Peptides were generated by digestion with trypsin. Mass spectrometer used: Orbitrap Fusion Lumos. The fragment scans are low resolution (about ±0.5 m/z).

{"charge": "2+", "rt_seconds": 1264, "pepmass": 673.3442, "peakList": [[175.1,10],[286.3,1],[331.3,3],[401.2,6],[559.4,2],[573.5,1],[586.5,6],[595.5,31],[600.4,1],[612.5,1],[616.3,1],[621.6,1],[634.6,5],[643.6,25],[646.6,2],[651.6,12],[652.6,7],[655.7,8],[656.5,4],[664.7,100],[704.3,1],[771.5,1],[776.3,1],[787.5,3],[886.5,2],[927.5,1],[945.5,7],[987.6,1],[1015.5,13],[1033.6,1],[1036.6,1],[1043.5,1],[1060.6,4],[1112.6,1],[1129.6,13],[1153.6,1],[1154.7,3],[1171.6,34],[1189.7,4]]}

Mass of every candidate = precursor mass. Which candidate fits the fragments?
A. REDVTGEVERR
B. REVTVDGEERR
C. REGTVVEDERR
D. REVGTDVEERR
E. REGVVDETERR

Option A: REDVTGEVERR. A count of matched b and y ions gives 14 for A, 11 for B, 12 for C, 10 for D and 11 for E.

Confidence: 99%
Peak assignments: 175.1 -> y1 | 331.3 -> y2 | 401.2 -> b3 | 559.4 -> y4 | 595.5 -> y10++ | 664.7 -> prec-H2O++ | 787.5 -> b7 | 886.5 -> b8 | 927.5 -> y8-H2O | 945.5 -> y8 | 1015.5 -> b9 | 1060.6 -> y9 | 1153.6 -> b10-H2O | 1154.7 -> b10-NH3 | 1171.6 -> b10 | 1189.7 -> y10